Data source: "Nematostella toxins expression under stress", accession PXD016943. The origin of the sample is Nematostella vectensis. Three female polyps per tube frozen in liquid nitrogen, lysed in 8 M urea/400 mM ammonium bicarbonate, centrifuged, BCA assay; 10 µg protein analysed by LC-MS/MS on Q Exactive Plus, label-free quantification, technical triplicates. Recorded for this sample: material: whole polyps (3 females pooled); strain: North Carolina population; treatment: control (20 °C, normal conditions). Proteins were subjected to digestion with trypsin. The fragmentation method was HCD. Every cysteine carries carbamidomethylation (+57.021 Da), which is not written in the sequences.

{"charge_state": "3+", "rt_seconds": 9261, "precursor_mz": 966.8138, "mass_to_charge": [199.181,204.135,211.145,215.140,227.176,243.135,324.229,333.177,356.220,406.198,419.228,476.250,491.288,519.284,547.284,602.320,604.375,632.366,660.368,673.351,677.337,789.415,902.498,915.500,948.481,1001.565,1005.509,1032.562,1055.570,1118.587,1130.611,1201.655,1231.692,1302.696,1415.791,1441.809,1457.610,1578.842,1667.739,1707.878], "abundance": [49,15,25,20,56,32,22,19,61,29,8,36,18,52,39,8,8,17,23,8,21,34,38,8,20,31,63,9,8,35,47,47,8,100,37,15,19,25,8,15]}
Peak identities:
204.14	y2
333.18	y3
677.34	y6
948.48	y9
1005.51	y10
1118.59	y11
1231.69	y12
1441.81	y14
243.14	b2
356.22	b3
1457.61	b13
1667.74	b15
215.14	a2
324.23	PII internal
Proposed sequence: ELLSEYGYDGDNTPIIIGSALCALEGK [highly likely]
Modified residues: only the fixed ones | Chemical formula: C127H200N30O45S | Precursor error: +6.6 ppm | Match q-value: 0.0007 | Precursor neutral mass: 2897.420 Da